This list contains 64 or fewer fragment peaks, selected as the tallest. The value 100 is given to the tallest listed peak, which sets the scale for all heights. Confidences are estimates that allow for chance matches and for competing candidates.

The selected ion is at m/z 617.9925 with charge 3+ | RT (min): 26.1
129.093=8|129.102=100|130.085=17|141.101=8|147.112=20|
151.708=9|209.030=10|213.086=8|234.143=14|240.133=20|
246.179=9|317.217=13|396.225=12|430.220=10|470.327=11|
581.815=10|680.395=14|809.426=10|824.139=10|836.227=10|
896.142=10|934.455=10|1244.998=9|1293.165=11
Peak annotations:
- 129.102: y1-18
- 130.085: y1-17
- 147.112: y1
- 240.133: b2-18
- 246.179: y2
- 317.217: y3
- 396.225: b4-18
- 680.395: y6
- 809.426: y7
Potential peptides:
#1 EKGVKPDSTTETYVAVK - 90%
Modifications: none
Molecular formula: C81H134N20O29
Calculated mass: 1850.9626 Da
Mass error: -3.7 ppm
Matched intensity: 59%
Bond coverage: 5 of 16
Taxon: Nitrospira moscoviensis
Measured neutral mass: 1850.956 Da

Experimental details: The sample material stems from Nitrospira moscoviensis. Recorded for this sample: run type: fraction series; strain: M-1; genome: NZ_CP011801.1; material: cells; medium: NOB mineral salts medium with nitrite; setting: membrane bioreactor, steady state; extract: soluble protein fraction, high pH reversed-phase fractionated; fraction: high pH fraction 8. Proteins were digested with trypsin. Source instrument: Q Exactive.